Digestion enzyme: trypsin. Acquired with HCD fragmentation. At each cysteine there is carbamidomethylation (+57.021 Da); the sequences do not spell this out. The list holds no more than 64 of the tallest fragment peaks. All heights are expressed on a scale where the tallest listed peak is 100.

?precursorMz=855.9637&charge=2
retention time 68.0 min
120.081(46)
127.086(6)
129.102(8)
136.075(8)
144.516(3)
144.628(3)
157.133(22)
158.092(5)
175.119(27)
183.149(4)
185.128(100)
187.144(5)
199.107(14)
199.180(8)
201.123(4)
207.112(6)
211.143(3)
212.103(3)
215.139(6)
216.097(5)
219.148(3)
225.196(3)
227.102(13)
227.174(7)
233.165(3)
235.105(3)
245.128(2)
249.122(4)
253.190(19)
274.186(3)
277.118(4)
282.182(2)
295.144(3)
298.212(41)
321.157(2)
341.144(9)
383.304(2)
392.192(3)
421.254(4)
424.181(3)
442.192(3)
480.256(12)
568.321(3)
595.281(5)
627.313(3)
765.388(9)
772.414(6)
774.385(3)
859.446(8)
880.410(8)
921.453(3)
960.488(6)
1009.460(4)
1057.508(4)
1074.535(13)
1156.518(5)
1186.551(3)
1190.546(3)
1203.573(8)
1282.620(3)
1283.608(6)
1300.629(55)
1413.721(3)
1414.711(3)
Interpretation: LALLPENTSGFFFVR (firm, 99%)
PTMs: none | Molecular formula: C82H123N19O21 | Calculated mass: 1709.9141 Da | Error: -0.7 ppm | Share of listed intensity explained: 72% | Bonds covered: 12 of 14 | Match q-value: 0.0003 | Observed mass: 1709.913 Da | Order taken from the database: L1-A2, G10-F11
Fragment assignments:
mz,ion
175.119,y1
274.186,y2
421.254,y3
568.321,y4
772.414,y6
859.446,y7
960.488,y8
1074.535,y9
1203.573,y10
1300.629,y11
1413.721,y12
185.128,b2
298.212,b3
158.092,y1-17
1057.508,y9-17
1186.551,y10-17
1282.620,y11-18
1283.608,y11-17
157.133,a2
183.149,internal-LP-28
199.107,internal-PE-28
199.180,internal-LL-28
211.143,internal-LP
216.097,internal-NT
227.102,internal-PE
227.174,internal-LL
295.144,internal-FF
341.144,internal-PEN
442.192,internal-PENT
120.081,immonium F